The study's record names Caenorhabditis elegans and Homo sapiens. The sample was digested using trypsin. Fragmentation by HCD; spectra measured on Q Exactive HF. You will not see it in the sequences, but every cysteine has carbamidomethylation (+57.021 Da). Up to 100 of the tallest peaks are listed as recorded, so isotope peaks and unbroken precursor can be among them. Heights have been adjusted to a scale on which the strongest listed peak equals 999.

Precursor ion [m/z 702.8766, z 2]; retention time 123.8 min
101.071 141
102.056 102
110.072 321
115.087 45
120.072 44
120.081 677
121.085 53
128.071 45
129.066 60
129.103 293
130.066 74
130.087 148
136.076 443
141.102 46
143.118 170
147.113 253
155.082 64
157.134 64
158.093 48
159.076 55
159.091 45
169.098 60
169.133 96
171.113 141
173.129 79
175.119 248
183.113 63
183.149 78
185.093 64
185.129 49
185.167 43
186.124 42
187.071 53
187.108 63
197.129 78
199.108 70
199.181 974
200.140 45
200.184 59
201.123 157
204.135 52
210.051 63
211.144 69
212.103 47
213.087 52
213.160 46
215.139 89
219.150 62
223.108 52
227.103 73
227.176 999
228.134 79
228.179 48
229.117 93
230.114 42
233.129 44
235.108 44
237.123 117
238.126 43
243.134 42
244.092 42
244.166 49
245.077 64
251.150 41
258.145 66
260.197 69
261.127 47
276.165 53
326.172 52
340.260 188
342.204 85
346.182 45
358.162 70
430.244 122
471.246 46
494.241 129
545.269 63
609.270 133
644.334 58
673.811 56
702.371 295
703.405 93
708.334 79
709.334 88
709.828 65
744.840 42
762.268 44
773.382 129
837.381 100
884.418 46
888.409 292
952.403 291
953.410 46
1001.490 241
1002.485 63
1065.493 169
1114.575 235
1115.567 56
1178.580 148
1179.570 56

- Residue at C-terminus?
  R = arginine.

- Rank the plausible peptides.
  IIILDEVDAM[+15.9949]TR
Estimated confidence: 0.99

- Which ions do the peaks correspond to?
  227.176 b2, 199.181 a2, 888.409 y8-64, 952.403 y8, 175.119 y1, 1001.490 y9-64, 1114.575 y10-64, 340.260 b3, 1065.493 y9, 1178.580 y10, 609.270 y5, 773.382 y7-64, 494.241 y4, 430.244 y4-64, 102.056 imm(E), 837.381 y7, 342.204 int ILD, 708.334 y6, 358.162 int LDE, 1002.485 y9-64 M+1, 545.269 y5-64, 200.184 a2 M+1, 644.334 y6-64, 276.165 y2, 158.093 y1-17, 228.179 b2 M+1, 471.246 int ILDE, 953.410 y8 M+1

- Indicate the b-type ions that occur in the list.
  b2 and b3.

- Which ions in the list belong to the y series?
  y1, y2, y4, y5, y6, y7, y8, y9 and y10.

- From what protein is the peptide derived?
  Replication factor C subunit 4 (rfc-4, P53016, Caenorhabditis elegans), residues 121 to 132.

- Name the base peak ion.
  The peak at m/z 227.176 is b2: the first 2 residues (II), charge 1+.